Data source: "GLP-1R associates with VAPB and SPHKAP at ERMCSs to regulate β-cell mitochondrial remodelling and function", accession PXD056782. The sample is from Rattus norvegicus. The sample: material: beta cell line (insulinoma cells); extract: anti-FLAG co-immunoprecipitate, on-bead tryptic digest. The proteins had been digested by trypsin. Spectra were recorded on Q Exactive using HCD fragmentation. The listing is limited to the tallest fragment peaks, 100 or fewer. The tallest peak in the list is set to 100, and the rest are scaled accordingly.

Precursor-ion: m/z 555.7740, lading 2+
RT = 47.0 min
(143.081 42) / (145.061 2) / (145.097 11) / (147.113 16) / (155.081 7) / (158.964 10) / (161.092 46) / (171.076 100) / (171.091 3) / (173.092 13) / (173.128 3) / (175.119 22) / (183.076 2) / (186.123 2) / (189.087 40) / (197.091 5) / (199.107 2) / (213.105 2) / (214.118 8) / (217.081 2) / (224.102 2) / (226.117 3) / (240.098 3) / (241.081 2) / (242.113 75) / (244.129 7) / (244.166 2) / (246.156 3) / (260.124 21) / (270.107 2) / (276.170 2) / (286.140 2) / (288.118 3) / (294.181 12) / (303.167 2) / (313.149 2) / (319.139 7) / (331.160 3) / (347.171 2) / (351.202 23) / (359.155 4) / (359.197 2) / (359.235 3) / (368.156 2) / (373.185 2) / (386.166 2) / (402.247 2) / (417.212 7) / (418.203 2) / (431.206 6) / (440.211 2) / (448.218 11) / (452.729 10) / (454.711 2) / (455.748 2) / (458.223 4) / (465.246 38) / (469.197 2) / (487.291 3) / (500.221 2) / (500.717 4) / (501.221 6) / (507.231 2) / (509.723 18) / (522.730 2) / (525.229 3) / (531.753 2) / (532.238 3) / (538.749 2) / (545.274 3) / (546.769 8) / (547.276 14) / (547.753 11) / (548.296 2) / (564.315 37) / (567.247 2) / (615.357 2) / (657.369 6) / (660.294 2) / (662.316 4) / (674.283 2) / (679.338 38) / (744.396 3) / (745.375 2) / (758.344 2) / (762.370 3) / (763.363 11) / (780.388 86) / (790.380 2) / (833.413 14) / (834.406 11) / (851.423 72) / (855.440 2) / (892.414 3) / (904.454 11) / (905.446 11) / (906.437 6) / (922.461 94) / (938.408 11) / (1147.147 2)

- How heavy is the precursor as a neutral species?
  By the relation M = (m/z − 1.00728) × 2, M is 1109.533 Da.

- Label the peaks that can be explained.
  147.11	y1 +K
294.18	y2 +F
351.20	y3 +G
465.25	y4 +N
564.32	y5 +V
679.34	y6 +D
780.39	y7 +T
851.42	y8 +A
922.46	y9 +A
189.09	b2 +ST
260.12	b3 +A
331.16	b4 +A
276.17	y2-H2O
448.22	y4-NH3
662.32	y6-NH3
762.37	y7-H2O
763.36	y7-NH3
833.41	y8-H2O
834.41	y8-NH3
417.21	y8-H2O^2+
904.45	y9-H2O
452.73	y9-H2O^2+
171.08	b2-H2O
242.11	b3-H2O
313.15	b4-H2O
161.09	a2
303.17	a4
546.77	prec-H2O^2+
143.08	internal AA
145.10	internal TA-CO
155.08	internal TA-H2O
173.09	internal TA
186.12	internal VN-CO
214.12	internal VN
217.08	internal TD
226.12	internal TAA-H2O
244.13	internal TAA
270.11	internal ATD-H2O
288.12	internal ATD
319.14	internal NGF
359.16	internal AATD
386.17	internal DVNG

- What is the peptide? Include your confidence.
  #1 STAATDVNGFK (confidence 99%)